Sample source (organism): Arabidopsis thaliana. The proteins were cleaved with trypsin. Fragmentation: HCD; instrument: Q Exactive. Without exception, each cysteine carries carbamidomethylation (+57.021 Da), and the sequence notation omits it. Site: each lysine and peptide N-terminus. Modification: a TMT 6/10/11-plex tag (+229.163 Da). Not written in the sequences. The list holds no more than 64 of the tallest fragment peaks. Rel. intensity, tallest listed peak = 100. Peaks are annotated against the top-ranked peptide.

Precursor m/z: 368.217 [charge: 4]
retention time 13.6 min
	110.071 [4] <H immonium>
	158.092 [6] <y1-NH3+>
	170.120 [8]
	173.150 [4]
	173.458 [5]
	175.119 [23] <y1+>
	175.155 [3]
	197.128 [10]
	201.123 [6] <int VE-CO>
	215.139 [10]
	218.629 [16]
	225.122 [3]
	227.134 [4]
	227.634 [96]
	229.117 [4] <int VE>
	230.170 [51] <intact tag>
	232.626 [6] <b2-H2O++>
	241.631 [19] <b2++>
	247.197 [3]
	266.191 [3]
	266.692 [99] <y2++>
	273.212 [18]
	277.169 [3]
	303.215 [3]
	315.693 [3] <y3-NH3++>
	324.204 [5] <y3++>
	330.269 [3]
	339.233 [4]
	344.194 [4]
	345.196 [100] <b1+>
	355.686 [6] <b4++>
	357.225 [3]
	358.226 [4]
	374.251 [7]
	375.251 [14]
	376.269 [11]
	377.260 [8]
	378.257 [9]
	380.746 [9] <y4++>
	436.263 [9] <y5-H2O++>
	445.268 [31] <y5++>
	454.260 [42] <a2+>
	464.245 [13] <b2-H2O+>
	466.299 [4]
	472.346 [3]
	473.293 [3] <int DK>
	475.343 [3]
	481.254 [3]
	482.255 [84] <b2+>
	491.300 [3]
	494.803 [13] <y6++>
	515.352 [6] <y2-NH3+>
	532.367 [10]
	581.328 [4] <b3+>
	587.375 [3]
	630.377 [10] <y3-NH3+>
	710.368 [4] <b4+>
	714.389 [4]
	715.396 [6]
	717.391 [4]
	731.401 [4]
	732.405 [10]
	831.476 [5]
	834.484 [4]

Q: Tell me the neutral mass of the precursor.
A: 1468.839 Da, from (m/z − 1.00728) × 4.

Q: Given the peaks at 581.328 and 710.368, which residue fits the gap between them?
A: Subtraction gives 129.040, which matches the residue mass of glutamate (E) (129.043).

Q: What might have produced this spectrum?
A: {"DHVEIDKR": "99%"}

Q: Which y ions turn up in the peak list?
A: y1, y2, y3, y4, y5 and y6.

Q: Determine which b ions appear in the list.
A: b1, b2, b3 and b4.